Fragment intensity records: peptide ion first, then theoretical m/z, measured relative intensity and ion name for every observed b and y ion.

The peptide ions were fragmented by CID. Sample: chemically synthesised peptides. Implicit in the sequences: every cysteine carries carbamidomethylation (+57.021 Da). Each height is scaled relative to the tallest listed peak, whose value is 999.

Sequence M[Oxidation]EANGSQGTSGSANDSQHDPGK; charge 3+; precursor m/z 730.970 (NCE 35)
(204.134,1) y2
(277.085,107) b2
(277.140,107) y5++
(301.187,386) y3
(348.122,125) b3
(384.685,24) y7++
(416.214,33) y4
(462.165,65) b4
(499.220,18) y9++
(519.187,31) b5
(534.739,14) y10++
(553.273,32) y5
(578.255,26) y11++
(606.766,60) y12++
(650.282,80) y13++
(681.331,9) y6
(700.805,58) y14++
(734.277,1) b7
(768.363,57) y7
(791.299,8) b8
(793.346,114) y16++
(836.862,176) y17++
(865.372,516) y18++
(883.390,32) y8
(888.348,32) b18++
(892.346,9) b9
(922.394,925) y19++
(945.861,440) b19++
(957.912,999) y20++
(979.379,10) b10
(994.388,4) b20++
(997.433,30) y9
(1022.434,83) y21++
(1022.898,83) b21++
(1036.400,4) b11
(1068.470,19) y10
(1123.432,5) b12
(1155.503,7) y11
(1194.469,6) b13
(1212.524,13) y12
(1299.556,13) y13
(1308.512,2) b14
(1400.604,2) y14
(1423.539,15) b15
(1457.625,4) y15
(1510.571,1) b16
(1638.630,1) b17

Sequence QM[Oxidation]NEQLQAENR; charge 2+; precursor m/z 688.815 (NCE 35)
(276.101,36) b2
(289.162,250) y2
(309.154,13) y5++
(390.144,10) b3
(418.204,348) y3
(489.242,999) y4
(494.246,11) y8++
(519.187,55) b4
(551.268,56) y9++
(617.300,685) y5
(624.786,38) y10++
(647.245,51) b5
(730.384,495) y6
(760.329,66) b6
(858.443,317) y7
(888.388,85) b7
(959.425,62) b8
(987.485,84) y8
(1088.468,60) b9
(1101.528,180) y9
(1202.511,21) b10
(1248.564,1) y10

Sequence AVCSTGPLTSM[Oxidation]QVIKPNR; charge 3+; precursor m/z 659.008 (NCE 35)
(289.162,7) y2
(314.200,24) y5++
(331.143,139) b3
(386.215,15) y3
(418.175,19) b4
(501.282,117) y8++
(514.310,62) y4
(519.223,70) b5
(544.798,84) y9++
(576.245,97) b6
(595.322,171) y10++
(627.394,235) y5
(651.864,7) y11++
(673.297,14) b7
(700.390,202) y12++
(726.462,13) y6
(728.901,880) y13++
(786.381,28) b8
(795.405,9) b15++
(822.941,779) y15++
(843.931,22) b16++
(854.521,8) y7
(887.429,15) b9
(900.953,15) b17++
(902.956,999) y16++
(952.490,3) y17++
(974.461,22) b10
(1001.556,3) y8
(1088.588,5) y9
(1121.497,17) b11
(1189.636,12) y10

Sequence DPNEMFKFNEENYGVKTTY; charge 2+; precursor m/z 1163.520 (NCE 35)
(327.130,1) b3
(384.177,3) y3
(456.173,31) b4
(512.271,120) y4
(562.247,4) b9++
(587.213,50) b5
(602.280,10) y10++
(611.340,18) y5
(659.302,2) y11++
(668.361,72) y6
(691.290,6) b11++
(734.281,92) b6
(748.312,17) b12++
(829.843,4) b13++
(831.425,49) y7
(858.354,18) b14++
(862.376,25) b7
(870.417,16) y14++
(907.888,16) b15++
(935.938,53) y15++
(945.468,79) y8
(971.936,5) b16++
(1000.459,108) y16++
(1009.445,68) b8
(1057.480,178) y17++
(1072.983,37) b18++
(1074.510,86) y9
(1106.007,999) y18++
(1123.488,41) b9
(1203.553,39) y10
(1252.530,43) b10
(1317.596,95) y11
(1381.573,57) b11
(1464.664,159) y12
(1495.616,28) b12
(1592.759,87) y13
(1658.679,41) b13
(1715.701,14) b14
(1739.828,50) y14
(1814.769,57) b15
(1870.868,25) y15
(1942.864,7) b16
(1999.911,7) y16

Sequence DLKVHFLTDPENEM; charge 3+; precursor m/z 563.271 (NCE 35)
(150.058,1) y1
(179.110,1) b3++
(229.118,3) b2
(279.101,35) y2
(297.174,3) b5++
(357.213,8) b3
(370.708,6) b6++
(393.144,41) y3
(427.250,11) b7++
(456.282,4) b4
(477.774,30) b8++
(522.186,5) y4
(535.287,271) b9++
(583.814,19) b10++
(593.341,10) b5
(616.766,2) y10++
(619.239,19) y5
(648.335,278) b11++
(666.300,2) y11++
(705.357,302) b12++
(730.348,4) y12++
(734.266,4) y6
(740.409,3) b6
(769.878,999) b13++
(835.314,3) y7
(853.493,2) b7
(948.398,1) y8
(954.541,3) b8
(1069.568,15) b9
(1166.620,1) b10

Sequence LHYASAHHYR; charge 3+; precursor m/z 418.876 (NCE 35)
(126.079,2) b2++
(175.119,35) y1
(238.124,75) y3++
(243.129,3) b4++
(251.150,344) b2
(306.654,45) y4++
(322.164,14) b6++
(338.182,67) y2
(342.172,17) y5++
(385.688,137) y6++
(390.693,115) b7++
(414.214,54) b3
(421.207,6) y7++
(459.222,37) b8++
(475.241,137) y3
(485.251,57) b4
(502.738,999) y8++
(540.754,23) b9++
(571.268,195) y9++
(612.300,24) y4
(643.320,31) b6
(683.337,7) y5
(770.369,24) y6
(780.379,14) b7
(841.406,3) y7
(917.438,1) b8
(1004.470,1) y8

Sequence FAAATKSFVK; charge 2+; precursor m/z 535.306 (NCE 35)
(219.113,215) b2
(246.181,21) y2
(290.150,161) b3
(304.692,2) y5++
(339.184,2) b7++
(355.216,26) y6++
(361.187,37) b4
(390.734,62) y7++
(393.250,27) y3
(412.719,3) b8++
(426.253,999) y8++
(461.771,404) y9++
(462.235,404) b5
(462.253,404) b9++
(480.282,136) y4
(590.330,35) b6
(608.377,134) y5
(677.362,27) b7
(709.424,375) y6
(780.461,329) y7
(824.430,47) b8
(851.499,506) y8
(922.536,51) y9
(923.499,222) b9